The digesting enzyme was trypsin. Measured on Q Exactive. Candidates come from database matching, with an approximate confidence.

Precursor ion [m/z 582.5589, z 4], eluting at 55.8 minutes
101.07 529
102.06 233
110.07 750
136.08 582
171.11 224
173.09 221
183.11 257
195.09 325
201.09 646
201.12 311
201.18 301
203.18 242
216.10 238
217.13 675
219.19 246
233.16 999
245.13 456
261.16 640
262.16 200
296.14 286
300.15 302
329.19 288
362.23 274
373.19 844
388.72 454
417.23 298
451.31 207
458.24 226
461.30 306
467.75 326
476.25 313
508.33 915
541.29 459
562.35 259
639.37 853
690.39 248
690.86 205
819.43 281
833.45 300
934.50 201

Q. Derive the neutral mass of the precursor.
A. Neutral mass = 4 × (m/z − 1.00728) = 2326.206 Da.

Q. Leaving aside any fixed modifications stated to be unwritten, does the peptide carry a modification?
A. Yes, this peptide has an iTRAQ 8-plex tag on K18.

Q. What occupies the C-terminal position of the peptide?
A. Lysine, i.e. K.

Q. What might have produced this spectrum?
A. FLSQPFQVAEVFTGHMGK[+304.2054]
Match confidence: very strong
Lower-ranked matches: none

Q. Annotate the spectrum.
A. {"101.07": "Imm-Q", "102.06": "Imm-E", "110.07": "Imm-H", "171.11": "internal VA", "173.09": "internal AE-CO", "183.11": "internal LS-H2O", "195.09": "internal GH", "201.09": "internal AE", "201.12": "internal LS", "216.10": "internal SQ", "217.13": "internal PF-CO", "233.16": "a2", "245.13": "internal PF", "261.16": "b2", "296.14": "internal TGH", "300.15": "internal VAE", "373.19": "internal QPF", "388.72": "y4(2+)", "417.23": "y5(2+)", "451.31": "y1", "458.24": "b4-H2O", "467.75": "y6(2+)", "476.25": "b4", "508.33": "y2", "541.29": "y7(2+)", "639.37": "y3", "690.86": "y10(2+)", "833.45": "y5", "934.50": "y6"}

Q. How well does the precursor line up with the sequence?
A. The calculated m/z equals 582.5594; accordingly, the error equals -0.9 ppm.